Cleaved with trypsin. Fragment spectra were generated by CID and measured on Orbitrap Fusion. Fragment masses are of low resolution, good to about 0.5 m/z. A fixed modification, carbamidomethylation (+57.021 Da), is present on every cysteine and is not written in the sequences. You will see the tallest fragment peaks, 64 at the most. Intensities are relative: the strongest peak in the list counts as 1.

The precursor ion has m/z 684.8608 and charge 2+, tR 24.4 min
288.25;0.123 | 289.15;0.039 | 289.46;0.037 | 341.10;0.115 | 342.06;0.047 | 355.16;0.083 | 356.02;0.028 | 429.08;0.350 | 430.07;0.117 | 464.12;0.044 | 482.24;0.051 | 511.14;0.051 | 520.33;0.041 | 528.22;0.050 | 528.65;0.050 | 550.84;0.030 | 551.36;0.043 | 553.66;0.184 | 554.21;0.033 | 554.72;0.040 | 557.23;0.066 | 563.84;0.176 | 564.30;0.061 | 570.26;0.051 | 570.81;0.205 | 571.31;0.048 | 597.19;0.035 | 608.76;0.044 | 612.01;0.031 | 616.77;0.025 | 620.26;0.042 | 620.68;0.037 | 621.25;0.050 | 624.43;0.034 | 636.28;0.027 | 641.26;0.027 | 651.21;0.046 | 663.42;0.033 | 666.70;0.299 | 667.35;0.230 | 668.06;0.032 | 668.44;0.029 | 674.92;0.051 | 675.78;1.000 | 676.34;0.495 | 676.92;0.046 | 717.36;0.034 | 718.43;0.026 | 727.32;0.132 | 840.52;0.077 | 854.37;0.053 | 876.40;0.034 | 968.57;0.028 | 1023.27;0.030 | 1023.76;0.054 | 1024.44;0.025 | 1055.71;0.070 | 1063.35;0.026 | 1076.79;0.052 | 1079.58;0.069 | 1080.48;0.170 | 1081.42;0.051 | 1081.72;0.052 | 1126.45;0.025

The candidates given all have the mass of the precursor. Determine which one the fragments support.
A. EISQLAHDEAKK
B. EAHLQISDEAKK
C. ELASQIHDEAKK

Which one? C, ELASQIHDEAKK.

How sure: 99%
Ion assignments:
  563.84 y10++
  624.43 b6-H2O
  675.78 p-H2O++
  727.32 y6
  840.52 y7
  968.57 y8
  1023.76 b9
  1055.71 y9